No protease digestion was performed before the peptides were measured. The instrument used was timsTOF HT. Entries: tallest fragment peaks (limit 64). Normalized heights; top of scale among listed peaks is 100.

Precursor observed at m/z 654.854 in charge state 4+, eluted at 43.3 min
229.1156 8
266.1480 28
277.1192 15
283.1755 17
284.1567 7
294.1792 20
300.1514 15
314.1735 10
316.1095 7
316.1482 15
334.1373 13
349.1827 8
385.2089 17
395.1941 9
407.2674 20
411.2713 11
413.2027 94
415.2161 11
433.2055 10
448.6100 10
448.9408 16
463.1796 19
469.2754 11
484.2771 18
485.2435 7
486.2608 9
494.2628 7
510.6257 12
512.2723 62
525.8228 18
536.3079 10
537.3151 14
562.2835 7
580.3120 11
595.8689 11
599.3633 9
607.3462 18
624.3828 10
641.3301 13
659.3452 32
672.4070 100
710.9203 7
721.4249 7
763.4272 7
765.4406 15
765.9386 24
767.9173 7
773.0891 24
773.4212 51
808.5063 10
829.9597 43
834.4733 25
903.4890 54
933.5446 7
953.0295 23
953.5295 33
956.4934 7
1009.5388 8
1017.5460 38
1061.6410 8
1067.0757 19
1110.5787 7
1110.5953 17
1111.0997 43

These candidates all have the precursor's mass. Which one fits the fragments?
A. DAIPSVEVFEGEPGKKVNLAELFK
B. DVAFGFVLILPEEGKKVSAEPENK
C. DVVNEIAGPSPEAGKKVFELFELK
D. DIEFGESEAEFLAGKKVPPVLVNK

A. Matched ions (b and y): 19 for A, 2 for B, 3 for C and 2 for D.

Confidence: high
Matched peaks: 283.1755 (internal PGK), 294.1792 (y2), 300.1514 (b3), 314.1735 (internal LAE), 316.1482 (internal SVE), 334.1373 (internal FEG), 407.2674 (y3), 411.2713 (internal PGKK), 413.2027 (internal PSVE), 415.2161 (internal SVEV), 433.2055 (internal VFEG), 448.6100 (y12+++), 448.9408 (y12+++ isotope), 463.1796 (internal FEGE), 510.6257 (y14+++), 512.2723 (internal PSVEV), 536.3079 (y4), 607.3462 (y5), 624.3828 (internal PGKKVN), 659.3452 (internal PSVEVF), 672.4070 (y12++), 765.4406 (y14++), 765.9386 (y14++ isotope), 773.0891 (y21+++), 773.4212 (y21+++ isotope), 829.9597 (y15++), 834.4733 (y7), 903.4890 (y16++), 933.5446 (y8), 953.0295 (y17++), 953.5295 (y17++ isotope), 1017.5460 (y18++), 1061.6410 (y9), 1067.0757 (y19++), 1110.5953 (y20++), 1111.0997 (y20++ isotope)